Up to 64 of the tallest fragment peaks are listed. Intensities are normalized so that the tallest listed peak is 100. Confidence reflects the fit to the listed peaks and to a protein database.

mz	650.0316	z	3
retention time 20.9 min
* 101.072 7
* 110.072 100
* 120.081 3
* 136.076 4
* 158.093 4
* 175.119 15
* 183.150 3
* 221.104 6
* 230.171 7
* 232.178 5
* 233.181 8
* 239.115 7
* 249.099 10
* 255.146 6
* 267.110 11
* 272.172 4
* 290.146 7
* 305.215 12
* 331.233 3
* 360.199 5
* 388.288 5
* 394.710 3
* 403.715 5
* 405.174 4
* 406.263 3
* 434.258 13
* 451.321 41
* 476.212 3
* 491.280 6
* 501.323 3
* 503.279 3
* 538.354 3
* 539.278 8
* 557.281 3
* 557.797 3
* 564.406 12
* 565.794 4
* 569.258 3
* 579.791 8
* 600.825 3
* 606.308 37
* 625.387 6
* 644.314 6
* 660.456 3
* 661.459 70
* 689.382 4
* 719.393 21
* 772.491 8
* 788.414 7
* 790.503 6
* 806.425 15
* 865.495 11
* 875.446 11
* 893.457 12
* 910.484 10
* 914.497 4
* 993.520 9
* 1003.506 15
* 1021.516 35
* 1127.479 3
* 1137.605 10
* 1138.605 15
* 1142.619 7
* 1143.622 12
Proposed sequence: [TMTpro]-GEDLSSQHEPLK[TMTpro] - 99%
Mods: a TMTpro tag on the N-terminus and a TMTpro tag on K12 | Molecular formula: C72[13C]14H140N18[15N]4O28 | Error: +8.8 ppm | Bonds covered: 10 of 11 | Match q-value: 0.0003 | Source protein: Solute carrier organic anion transporter family member 2B1 (Slco2b1, Q8BXB6) | Taxon: Mus musculus | Neutral mass: 1947.073 Da
Identified fragments: 101.07 Q immonium, 110.07 H immonium, 239.12 int HE-CO, 249.10 int HE-H2O, 267.11 int HE, 305.22 tag ion, 331.23 y3²⁺, 451.32 y1, 491.28 b2, 564.41 y2, 579.79 b8²⁺, 606.31 b3, 644.31 b9²⁺, 661.46 y3, 719.39 b4, 772.49 y4-H2O, 788.41 b5-H2O, 790.50 y4, 806.43 b5, 875.45 b6-H2O, 893.46 b6, 993.52 a7, 1003.51 b7-H2O, 1021.52 b7

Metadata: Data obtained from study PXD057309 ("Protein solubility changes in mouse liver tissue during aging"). The sample under study is from Mus musculus. Liver fractions run on short gels, in-gel trypsin digestion, TMT 18-plex labelling, pooled, basic pH reverse-phase offline fractionation, nano C18 acidic LC-MS/MS (90 min) in data-dependent HCD mode. Experimental condition: run type: fraction series; material: liver; fraction: 22. Digest: trypsin. Acquisition: HCD on Orbitrap Exploris 480.